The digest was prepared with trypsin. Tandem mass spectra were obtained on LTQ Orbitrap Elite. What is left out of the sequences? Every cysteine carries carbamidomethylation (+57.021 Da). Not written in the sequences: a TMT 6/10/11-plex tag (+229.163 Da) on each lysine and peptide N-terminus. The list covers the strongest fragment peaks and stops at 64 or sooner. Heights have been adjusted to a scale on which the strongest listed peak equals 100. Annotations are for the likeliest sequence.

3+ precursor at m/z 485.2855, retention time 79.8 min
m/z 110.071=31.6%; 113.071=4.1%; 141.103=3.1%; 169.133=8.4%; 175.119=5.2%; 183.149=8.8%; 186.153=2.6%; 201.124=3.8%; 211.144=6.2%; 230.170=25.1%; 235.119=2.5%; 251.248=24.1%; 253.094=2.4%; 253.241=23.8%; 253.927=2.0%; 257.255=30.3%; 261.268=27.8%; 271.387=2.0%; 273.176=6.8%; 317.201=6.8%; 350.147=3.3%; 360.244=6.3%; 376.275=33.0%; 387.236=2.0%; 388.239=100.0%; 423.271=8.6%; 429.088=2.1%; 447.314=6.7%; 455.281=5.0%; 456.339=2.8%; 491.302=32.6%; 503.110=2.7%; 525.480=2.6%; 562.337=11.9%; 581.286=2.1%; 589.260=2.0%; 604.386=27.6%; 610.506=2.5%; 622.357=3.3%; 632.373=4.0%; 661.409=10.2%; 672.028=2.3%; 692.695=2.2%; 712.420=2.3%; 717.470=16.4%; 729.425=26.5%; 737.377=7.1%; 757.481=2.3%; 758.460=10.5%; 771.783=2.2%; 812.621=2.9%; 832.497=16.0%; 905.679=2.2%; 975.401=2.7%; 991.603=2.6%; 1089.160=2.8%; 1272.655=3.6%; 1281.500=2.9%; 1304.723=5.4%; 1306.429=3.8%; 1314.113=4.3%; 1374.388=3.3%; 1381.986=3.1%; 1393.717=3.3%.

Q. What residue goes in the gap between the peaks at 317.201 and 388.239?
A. The step is 71.038; alanine (A) has residue mass 71.037 and matches it.

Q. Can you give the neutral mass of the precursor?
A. The expression (m/z − 1.00728) × 3 evaluates to 1452.835 Da.

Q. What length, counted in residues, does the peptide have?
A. Length: 9 residues.

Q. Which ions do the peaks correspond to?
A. 110.071 = Imm-H | 230.170 = whole tag | 235.119 = PH internal | 253.094 = HD internal | 317.201 = b(1) | 350.147 = PHD internal | 360.244 = a(2) | 376.275 = y(1) | 388.239 = b(2) | 491.302 = y(2) | 604.386 = y(3) | 717.470 = y(4) | 737.377 = b(5) | 832.497 = y(5)

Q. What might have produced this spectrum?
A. SAPHDLIDK [99%]

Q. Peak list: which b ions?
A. b1, b2 and b5.